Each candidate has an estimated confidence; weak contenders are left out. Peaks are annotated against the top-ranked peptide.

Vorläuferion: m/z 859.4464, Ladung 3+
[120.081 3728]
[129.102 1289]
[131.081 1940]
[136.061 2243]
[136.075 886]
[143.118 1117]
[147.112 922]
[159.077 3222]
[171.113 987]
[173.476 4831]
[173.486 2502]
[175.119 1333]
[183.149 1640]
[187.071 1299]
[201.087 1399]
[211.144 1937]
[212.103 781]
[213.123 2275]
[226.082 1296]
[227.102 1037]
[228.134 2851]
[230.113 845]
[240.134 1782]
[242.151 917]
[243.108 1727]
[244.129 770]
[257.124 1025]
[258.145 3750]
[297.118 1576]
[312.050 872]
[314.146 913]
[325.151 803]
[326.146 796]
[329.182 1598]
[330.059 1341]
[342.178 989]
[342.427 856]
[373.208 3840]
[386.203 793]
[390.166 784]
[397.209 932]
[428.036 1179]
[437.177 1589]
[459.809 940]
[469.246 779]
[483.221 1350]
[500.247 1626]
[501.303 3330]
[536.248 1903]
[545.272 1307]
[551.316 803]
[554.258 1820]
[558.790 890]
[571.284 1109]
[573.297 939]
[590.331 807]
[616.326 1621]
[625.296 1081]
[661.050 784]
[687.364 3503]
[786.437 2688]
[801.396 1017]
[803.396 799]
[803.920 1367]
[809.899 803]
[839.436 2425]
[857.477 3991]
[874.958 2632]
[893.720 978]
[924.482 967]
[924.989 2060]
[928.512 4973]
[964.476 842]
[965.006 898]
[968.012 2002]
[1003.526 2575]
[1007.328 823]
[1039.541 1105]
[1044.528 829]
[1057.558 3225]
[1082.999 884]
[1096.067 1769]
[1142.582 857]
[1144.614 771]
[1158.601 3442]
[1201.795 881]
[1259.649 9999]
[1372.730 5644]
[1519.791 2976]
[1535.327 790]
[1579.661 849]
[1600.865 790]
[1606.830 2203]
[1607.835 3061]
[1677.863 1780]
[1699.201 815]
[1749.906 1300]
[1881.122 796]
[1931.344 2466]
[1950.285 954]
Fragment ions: y1 = 147.112 | y3 = 373.208 | y4 = 501.303 | y5 = 616.326 | y6 = 687.364 | y7 = 786.437 | y8 = 857.477 | y9 = 928.512 | y10 = 1057.558 | y11 = 1158.601 | y12 = 1259.649 | y13 = 1372.730 | y15 = 1606.830 | y15++ = 803.920 | y16 = 1677.863 | y16++ = 839.436 | y17++ = 874.958 | y19++ = 968.012 | y20++ = 1003.526 | y22++ = 1096.067 | b2 = 159.077 | b3 = 258.145 | b4 = 386.203 | b5 = 500.247 | b6 = 571.284 | y1-H2O = 129.102 | y4-H2O++ = 242.151 | y10-H2O = 1039.541 | b3-H2O = 240.134 | b5-NH3 = 483.221 | b6-NH3 = 554.258 | b7-NH3 = 625.296 | b24-NH3++ = 1142.582 | a2 = 131.081 | int. AV-CO = 143.118 | int. AV = 171.113 | int. AD = 187.071 | int. EA = 201.087 | int. AAS-H2O = 212.103 | int. PE = 227.102 | int. VQ = 228.134 | int. AAS = 230.113 | int. QN = 243.108 | int. DK = 244.129 | int. NAA = 257.124 | int. QNA = 314.146 | int. AASV = 329.182 | int. VQN = 342.178 | imm. F = 120.081 | y15 13C = 1607.835
Shortlist: {"SAVQNAASVAASFLTTEAAVADKPEK": 0.99}
Mods: none | Formula: C111H182N30O40 | Theoretical neutral mass: 2575.3130 Da | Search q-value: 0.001 | Protein: Chaperonin GroEL (groL, T0BTI8) | Location: 499-524 | Species: Alicyclobacillus acidoterrestris | Order not shown by the fragments: S1-A2, S8-V9, S12-F13, P24-E25

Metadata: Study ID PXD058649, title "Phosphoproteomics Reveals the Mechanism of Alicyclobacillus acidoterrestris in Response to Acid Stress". The sample was sourced from Alicyclobacillus acidoterrestris. The study asks how the juice-spoilage bacterium Alicyclobacillus acidoterrestris responds to acid stress at the level of protein phosphorylation. Log-phase cells were moved into medium at pH 2.0, 2.5, 3.0 or 4.0 (control) for 20 or 60 minutes and analysed by quantitative phosphoproteomics. Experimental condition: material: cells; medium: AAM medium. Cleavage enzyme: trypsin. Fragmentation by HCD; spectra measured on Q Exactive HF.